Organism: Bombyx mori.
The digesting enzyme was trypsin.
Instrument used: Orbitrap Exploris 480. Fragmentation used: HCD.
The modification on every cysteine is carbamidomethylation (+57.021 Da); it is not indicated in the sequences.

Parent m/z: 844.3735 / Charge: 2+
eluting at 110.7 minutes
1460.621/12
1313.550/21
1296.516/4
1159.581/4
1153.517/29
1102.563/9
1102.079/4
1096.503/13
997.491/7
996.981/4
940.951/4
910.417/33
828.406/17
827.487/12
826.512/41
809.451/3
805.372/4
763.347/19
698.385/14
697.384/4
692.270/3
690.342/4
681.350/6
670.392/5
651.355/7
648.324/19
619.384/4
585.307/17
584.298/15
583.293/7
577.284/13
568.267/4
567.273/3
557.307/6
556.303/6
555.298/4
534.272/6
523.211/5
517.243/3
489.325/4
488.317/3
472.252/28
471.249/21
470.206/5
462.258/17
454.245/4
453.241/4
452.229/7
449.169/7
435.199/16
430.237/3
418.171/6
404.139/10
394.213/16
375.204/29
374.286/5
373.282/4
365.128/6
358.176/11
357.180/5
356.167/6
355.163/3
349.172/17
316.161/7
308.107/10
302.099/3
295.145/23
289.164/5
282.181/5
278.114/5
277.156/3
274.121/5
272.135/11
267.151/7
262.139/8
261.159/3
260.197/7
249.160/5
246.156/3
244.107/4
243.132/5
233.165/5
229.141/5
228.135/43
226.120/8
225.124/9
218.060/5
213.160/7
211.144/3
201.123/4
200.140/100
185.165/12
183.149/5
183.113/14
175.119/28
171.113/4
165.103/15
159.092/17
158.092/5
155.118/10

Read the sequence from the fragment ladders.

Precursor m/z = 844.3735, charge = 2+, neutral mass = 1686.732 Da.

Here is the y series, read from the C-terminus and starting from water plus a proton (19.018):
y2 262.139: +243.121 = a gap that fits D + K, or R + S (order open)
y3 349.172: +87.033 = S
y4 462.258: +113.086 = L/I
y5 577.284: +115.026 = D
y6 648.324: +71.040 = A
y7 763.347: +115.023 = D
y8 910.417: +147.070 = F
y9 1096.503: +186.086 = W
y10 1153.517: +57.014 = G
y11 1313.550: +160.033 = C(+57.02)
y12 1460.621: +147.071 = F
Subtract the last y ion from the whole peptide (MH+): 227.12 = a gap that fits A + R, or L/I + N, or Q + V (order open)

Start at 1.007 (a proton) and follow the b series from the N-terminus:
b2 228.135: +227.128 = a gap that fits A + R, or L/I + N, or Q + V (order open)
b3 375.204: +147.069 = F

These singly charged ions give only part of the sequence: {227.128}FCGWFDADLS{243.121}. Each L may be isoleucine.

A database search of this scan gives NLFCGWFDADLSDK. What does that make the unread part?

NL accounts for the 227.128 gap (calc. 227.127).
DK accounts for the 243.121 gap (calc. 243.122).
Its calculated mass is 1686.735 Da, and the precursor gives 1686.732.

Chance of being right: 0.99
Peak labels: imm(W) at 159.092; a2 at 200.140; b2 at 228.135; y2 at 262.139; int(DAD) at 302.099; y3 at 349.172; b3-NH3 at 358.176; int(FCG) at 365.128; b3 at 375.204; int(CGW) at 404.139; int(FDAD) at 449.169; y4 at 462.258; y5 at 577.284; y6 at 648.324; y7 at 763.347; y8 at 910.417; y9 at 1096.503; y10 at 1153.517; y11-NH3 at 1296.516; y11 at 1313.550; y12 at 1460.621